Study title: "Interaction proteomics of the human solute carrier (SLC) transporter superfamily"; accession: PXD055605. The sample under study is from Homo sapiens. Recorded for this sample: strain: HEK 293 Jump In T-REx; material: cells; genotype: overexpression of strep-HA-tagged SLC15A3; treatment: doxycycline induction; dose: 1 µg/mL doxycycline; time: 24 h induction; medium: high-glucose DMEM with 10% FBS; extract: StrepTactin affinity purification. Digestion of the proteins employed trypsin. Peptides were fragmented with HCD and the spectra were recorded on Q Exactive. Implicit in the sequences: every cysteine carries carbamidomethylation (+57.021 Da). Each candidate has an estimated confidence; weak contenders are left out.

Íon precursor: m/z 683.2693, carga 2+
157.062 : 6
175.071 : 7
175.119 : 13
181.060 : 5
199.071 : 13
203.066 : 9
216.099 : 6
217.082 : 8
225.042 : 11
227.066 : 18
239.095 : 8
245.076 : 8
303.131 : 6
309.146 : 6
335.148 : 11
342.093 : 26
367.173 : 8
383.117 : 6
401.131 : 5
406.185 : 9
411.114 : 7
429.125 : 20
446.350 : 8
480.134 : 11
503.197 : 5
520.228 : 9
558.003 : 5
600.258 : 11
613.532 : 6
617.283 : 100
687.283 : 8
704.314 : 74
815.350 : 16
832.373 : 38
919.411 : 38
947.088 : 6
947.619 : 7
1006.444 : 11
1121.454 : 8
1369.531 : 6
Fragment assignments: 175.119 [y1 +R], 335.148 [y2 +C], 406.185 [y3 +A], 520.228 [y4 +N], 617.283 [y5 +P], 704.314 [y6 +S], 832.373 [y7 +Q], 919.411 [y8 +S], 1006.444 [y9 +S], 1121.454 [y10 +D], 245.076 [b2 +ED], 503.197 [y4-NH3], 600.258 [y5-NH3], 687.283 [y6-NH3], 815.350 [y7-NH3], 227.066 [b2-H2O], 342.093 [b3-H2O], 429.125 [b4-H2O], 217.082 [a2], 157.062 [internal-SS-H2O], 175.071 [internal-SS], 203.066 [internal-DS], 216.099 [internal-SQ], 303.131 [internal-SSQ]
Match: EDDSSQSPNACR, very strong
Modifications: only the fixed ones
Elemental formula: C50H80N18O25S
Precursor error: -1.6 ppm
Share of listed intensity explained: 80%
From protein: Endoplasmic reticulum-Golgi intermediate compartment protein 2 (ERGIC2, Q96RQ1)
Position in protein: 160-171
Taxon: Homo sapiens